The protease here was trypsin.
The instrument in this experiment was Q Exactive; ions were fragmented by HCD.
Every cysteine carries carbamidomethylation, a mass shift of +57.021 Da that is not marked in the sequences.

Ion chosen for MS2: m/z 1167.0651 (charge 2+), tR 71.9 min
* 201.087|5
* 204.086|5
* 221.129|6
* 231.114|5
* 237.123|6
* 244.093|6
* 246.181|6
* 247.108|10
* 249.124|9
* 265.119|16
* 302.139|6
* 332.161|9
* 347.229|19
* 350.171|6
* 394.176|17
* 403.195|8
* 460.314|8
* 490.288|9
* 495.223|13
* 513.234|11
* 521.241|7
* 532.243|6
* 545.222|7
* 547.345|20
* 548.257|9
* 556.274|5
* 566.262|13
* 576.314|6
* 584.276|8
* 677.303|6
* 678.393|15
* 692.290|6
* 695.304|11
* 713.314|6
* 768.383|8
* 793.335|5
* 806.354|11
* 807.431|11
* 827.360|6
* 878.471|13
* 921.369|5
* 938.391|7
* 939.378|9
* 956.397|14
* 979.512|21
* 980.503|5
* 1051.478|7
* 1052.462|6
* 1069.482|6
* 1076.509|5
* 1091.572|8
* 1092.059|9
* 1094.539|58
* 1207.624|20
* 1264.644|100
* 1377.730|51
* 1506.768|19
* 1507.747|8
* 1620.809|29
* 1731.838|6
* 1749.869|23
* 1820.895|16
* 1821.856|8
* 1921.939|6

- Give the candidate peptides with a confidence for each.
  YTFTAENELGIDTAEMSLTVK
Match probability: 99%

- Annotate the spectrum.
  internal-AE 201.087 | internal-TF-CO 221.129 | internal-TF-H2O 231.114 | a2 237.123 | internal-EN 244.093 | y2 246.181 | b2-H2O 247.108 | internal-TF 249.124 | b2 265.119 | internal-TFT-H2O 332.161 | y3 347.229 | internal-TFT 350.171 | b3-H2O 394.176 | y4 460.314 | b4-H2O 495.223 | b4 513.234 | y5 547.345 | a5 556.274 | b5-H2O 566.262 | b5 584.276 | b6-H2O 695.304 | b6 713.314 | y7 807.431 | b7 827.360 | y8 878.471 | b8-H2O 938.391 | b8-NH3 939.378 | b8 956.397 | y9 979.512 | b9-H2O 1051.478 | b9-NH3 1052.462 | b9 1069.482 | y10 1094.539 | y11 1207.624 | y12 1264.644 | y13 1377.730 | y14 1506.768 | y15 1620.809 | y16-H2O 1731.838 | y16 1749.869 | y17 1820.895 | y18 1921.939

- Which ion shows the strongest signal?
  The ion observed at m/z 1264.644 is y12. It represents the last 12 residues (GIDTAEMSLTVK), charge 1+.